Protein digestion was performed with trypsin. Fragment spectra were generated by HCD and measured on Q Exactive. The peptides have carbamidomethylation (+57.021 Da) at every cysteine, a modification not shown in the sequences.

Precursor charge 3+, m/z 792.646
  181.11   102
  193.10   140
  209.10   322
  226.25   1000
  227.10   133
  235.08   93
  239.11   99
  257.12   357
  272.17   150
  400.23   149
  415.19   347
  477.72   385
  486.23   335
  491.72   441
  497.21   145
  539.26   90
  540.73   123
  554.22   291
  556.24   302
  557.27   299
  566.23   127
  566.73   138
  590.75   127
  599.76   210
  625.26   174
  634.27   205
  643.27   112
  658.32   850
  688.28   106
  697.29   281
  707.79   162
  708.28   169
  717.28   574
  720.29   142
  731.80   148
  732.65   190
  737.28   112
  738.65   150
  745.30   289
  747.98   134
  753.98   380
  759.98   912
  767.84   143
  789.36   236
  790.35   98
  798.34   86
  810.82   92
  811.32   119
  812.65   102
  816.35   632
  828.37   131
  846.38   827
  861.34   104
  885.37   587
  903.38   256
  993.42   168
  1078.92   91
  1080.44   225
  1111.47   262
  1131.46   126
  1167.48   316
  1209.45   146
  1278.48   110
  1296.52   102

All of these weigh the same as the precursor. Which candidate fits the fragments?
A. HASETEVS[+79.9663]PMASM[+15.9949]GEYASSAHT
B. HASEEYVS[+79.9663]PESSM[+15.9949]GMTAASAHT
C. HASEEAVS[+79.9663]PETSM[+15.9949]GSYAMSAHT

Option B: HASEEYVS[+79.9663]PESSM[+15.9949]GMTAASAHT.

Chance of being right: 0.99
What each peak is: p-98^3 (759.98) | y7 (658.32) | y9 (846.38) | b7 (816.35) | b8-98 (885.37) | b6 (717.28) | b9-98^2 (491.72) | y2 (257.12) | y4 (415.19) | y5 (486.23) | b2 (209.10) | y12 (1167.48) | b10-98^2 (556.24) | y6 (557.27) | b5 (554.22) | b14-98^2 (745.30) | y14^2 (697.29) | b10-98 (1111.47) | y8 (789.36) | y11 (1080.44) | b11-98^2 (599.76) | y10 (993.42) | y15-98^2 (731.80) | b10 (1209.45) | y10^2 (497.21) | internal PE (227.10) | y9-18 (828.37) | y11^2 (540.73) | b15-98^2+i (811.32) | b12-98^2 (643.27) | b11-18 (1278.48) | y14-18^2 (688.28) | b16-98^2 (861.34) | a2 (181.11) | y13 (1296.52) | y2-18 (239.11) | internal SM[+15.9949] (235.08) | b15-98^2 (810.82) | y6-18 (539.26) | b7-18 (798.34)